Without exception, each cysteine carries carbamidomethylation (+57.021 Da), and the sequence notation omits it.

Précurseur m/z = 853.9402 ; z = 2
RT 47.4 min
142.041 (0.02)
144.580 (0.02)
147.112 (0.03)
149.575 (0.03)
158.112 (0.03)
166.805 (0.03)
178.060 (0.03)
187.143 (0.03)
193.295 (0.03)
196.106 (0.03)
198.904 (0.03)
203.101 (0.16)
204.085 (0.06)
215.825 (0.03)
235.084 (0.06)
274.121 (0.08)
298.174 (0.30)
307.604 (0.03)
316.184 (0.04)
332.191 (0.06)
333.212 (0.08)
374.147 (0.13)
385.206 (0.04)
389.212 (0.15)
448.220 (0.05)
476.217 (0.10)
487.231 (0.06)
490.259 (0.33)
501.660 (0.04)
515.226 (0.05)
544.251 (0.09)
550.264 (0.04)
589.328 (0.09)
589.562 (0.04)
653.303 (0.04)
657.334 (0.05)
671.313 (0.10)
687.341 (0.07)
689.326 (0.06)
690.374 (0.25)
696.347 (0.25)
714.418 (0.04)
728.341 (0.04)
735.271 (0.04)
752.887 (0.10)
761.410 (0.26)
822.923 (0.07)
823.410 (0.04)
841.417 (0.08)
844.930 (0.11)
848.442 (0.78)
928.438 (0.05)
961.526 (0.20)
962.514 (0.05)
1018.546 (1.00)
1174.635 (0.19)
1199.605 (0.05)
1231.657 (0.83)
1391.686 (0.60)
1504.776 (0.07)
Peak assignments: 147.11 (y_1), 203.10 (b_2), 274.12 (internal-IC), 298.17 (b_3-18), 316.18 (b_3), 332.19 (y_3), 374.15 (internal-CGK(fo)), 389.21 (y_4), 448.22 (a_4), 476.22 (b_4), 487.23 (internal-ICGK(fo)), 490.26 (y_5), 515.23 (b_5-18), 589.33 (y_6), 671.31 (b_6-18), 687.34 (y_14-18^2+), 689.33 (b_6), 690.37 (y_7), 696.35 (y_14^2+), 728.34 (b_7-18), 752.89 (y_15^2+), 761.41 (y_8), 841.42 (b_8-18), 844.93 (prec-18^2+), 848.44 (y_9), 961.53 (y_10), 1018.55 (y_11), 1174.64 (y_12), 1199.61 (b_12-18), 1231.66 (y_13), 1391.69 (y_14), 1504.78 (y_15)
Sequences that fit:
  TTICGK(fo)GLSATVTGGQK 90%
Error: -0.6 ppm
Intensity explained: 85%
Protein: Myelin proteolipid protein (PLP1, P60201)
Organism: Homo sapiens

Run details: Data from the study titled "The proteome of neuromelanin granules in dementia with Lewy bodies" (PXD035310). The sample derives from Homo sapiens. The digesting enzyme was trypsin. Which instrument and fragmentation? Orbitrap Fusion Lumos and HCD.